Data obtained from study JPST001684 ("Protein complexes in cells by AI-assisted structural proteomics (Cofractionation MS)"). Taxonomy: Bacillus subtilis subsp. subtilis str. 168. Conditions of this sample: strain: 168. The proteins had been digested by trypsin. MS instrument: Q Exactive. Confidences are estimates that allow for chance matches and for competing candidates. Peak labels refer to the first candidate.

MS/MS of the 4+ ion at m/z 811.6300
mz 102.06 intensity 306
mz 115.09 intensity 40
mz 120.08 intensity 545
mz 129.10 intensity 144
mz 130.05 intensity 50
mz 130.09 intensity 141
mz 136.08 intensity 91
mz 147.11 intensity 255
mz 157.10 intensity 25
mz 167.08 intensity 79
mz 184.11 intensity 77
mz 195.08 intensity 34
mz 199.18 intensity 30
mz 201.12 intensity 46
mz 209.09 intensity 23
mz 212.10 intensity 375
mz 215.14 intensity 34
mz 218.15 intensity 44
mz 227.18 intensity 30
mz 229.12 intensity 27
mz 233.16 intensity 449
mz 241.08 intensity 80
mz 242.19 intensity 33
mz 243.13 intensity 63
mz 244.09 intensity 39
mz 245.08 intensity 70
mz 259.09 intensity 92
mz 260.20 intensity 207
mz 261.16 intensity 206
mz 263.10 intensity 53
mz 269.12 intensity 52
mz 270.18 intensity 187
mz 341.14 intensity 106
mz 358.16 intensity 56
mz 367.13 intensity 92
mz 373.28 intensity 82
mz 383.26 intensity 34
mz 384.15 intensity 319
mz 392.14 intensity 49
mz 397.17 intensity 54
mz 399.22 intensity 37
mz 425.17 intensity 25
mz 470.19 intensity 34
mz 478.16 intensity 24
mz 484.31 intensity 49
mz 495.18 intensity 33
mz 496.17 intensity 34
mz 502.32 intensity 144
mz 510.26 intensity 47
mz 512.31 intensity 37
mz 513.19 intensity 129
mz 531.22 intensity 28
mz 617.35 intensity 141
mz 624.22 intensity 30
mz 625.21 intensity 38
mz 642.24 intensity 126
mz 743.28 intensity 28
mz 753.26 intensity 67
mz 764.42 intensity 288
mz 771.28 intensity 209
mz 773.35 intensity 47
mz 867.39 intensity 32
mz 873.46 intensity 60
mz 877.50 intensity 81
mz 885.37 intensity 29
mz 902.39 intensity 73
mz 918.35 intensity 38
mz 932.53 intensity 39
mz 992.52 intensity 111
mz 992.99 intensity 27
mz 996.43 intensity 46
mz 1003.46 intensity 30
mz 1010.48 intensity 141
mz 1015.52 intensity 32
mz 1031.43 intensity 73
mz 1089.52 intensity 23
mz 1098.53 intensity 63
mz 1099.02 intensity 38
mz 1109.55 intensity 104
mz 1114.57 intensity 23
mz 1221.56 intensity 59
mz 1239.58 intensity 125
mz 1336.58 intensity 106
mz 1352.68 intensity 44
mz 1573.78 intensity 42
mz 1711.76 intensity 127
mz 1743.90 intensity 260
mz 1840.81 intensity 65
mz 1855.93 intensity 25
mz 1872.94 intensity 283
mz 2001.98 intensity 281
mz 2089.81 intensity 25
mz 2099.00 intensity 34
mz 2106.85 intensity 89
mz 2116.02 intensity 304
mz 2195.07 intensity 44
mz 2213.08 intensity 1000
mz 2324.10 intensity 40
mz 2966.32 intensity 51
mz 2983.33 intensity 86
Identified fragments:
m/z 102.06: E immonium
m/z 120.08: F immonium
m/z 129.10: y1-H2O
m/z 130.09: y1-NH3
m/z 136.08: Y immonium
m/z 147.11: y1
m/z 184.11: internal PN-CO
m/z 199.18: internal LL-CO
m/z 201.12: internal DL-CO
m/z 212.10: internal PN
m/z 215.14: internal EL-CO
m/z 227.18: internal LL
m/z 229.12: internal DL
m/z 233.16: a2
m/z 241.08: internal EE-H2O
m/z 242.19: y2-H2O
m/z 243.13: internal EL
m/z 244.09: internal NE
m/z 245.08: internal DE
m/z 259.09: internal EE
m/z 260.20: y2
m/z 261.16: b2
m/z 263.10: internal FD
m/z 269.12: internal PNG
m/z 341.14: internal EPN
m/z 358.16: internal DEL
m/z 373.28: y3
m/z 384.15: internal PNGD
m/z 392.14: internal FDE
m/z 470.19: internal EEPN
m/z 484.31: y4-H2O
m/z 502.32: y4
m/z 513.19: internal PNGDE
m/z 617.35: y5
m/z 642.24: internal PNGDEE
m/z 764.42: y6
m/z 773.35: b7
m/z 877.50: y7
m/z 885.37: b8-NH3
m/z 902.39: b8
m/z 992.52: y8
m/z 1031.43: b9
m/z 1098.53: y18-NH3 2+
m/z 1573.78: y12
m/z 1743.90: y14
m/z 1855.93: y15-NH3
m/z 1872.94: y15
m/z 2001.98: y16
m/z 2099.00: y17-NH3
m/z 2116.02: y17
m/z 2195.07: y18-H2O
m/z 2213.08: y18
m/z 2324.10: y19-H2O
m/z 2966.32: b25-H2O
m/z 2983.33: y25
Assignment: IFPNGDEEEPNEEGLRFYDDLFDELLK
How sure: high, 99%
PTMs: none
Molecular formula: C146H211N33O51
Bond coverage: 17 of 26
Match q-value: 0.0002